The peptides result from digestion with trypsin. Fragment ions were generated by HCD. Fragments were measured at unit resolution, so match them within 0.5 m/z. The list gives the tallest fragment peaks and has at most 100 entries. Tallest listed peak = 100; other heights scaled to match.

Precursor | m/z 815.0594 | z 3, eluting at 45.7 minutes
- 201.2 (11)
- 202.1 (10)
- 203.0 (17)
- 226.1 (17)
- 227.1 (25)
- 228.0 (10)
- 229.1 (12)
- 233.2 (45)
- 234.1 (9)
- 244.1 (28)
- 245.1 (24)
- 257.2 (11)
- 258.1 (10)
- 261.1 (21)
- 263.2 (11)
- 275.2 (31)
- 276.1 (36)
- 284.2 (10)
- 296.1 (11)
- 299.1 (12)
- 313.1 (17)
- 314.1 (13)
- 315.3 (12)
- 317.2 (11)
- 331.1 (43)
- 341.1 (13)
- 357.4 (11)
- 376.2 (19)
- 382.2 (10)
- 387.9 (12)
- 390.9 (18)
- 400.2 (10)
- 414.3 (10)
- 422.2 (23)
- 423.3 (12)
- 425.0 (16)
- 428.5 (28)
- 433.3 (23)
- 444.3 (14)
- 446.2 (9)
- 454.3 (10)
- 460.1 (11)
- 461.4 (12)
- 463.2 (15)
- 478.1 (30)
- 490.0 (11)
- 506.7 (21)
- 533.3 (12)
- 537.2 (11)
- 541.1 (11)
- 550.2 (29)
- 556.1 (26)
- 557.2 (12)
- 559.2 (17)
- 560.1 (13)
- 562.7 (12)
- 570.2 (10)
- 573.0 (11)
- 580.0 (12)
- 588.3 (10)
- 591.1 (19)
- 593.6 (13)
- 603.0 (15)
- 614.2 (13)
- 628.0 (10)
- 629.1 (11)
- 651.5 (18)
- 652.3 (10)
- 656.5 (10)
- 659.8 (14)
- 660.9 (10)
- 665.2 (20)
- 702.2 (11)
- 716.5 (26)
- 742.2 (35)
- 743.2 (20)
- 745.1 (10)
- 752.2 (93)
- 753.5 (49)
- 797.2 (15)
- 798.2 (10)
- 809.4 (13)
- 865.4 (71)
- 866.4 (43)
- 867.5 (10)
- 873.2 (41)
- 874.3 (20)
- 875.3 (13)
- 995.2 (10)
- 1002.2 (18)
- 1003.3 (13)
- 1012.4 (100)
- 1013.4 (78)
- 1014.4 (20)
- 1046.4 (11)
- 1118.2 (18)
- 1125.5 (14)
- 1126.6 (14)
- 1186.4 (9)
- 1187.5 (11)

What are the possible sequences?
KPSQDWMEDSNIFISDQFKK
Chance of being right: 99%

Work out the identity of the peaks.
226.1: b2 | 275.2: y2 | 296.1: b3-NH3 | 313.1: b3 | 422.2: y3 | 550.2: y4 | 556.1: b5 | 557.2: b5 iso1 | 559.2: b9++ | 659.8: b11++ | 665.2: y5 | 716.5: b12++ | 742.2: b6 | 743.2: b6 iso1 | 752.2: y6 | 865.4: y7 | 866.4: y7 iso1 | 873.2: b7 | 874.3: b7 iso1 | 1002.2: b8 or y16++ | 1012.4: y8 | 1013.4: y8 iso1 | 1125.5: y9

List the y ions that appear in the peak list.
y2, y3, y4, y5, y6, y7, y8 and y9.

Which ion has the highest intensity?
Assignment for m/z 1012.4: y8, i.e. the last 8 residues (FISDQFKK), charge 1+.

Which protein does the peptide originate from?
ABC transporter permease YtrF (ytrF, O35005), residues 216 to 235.

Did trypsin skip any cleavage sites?
Yes, 1; the enzyme did not cut after K19.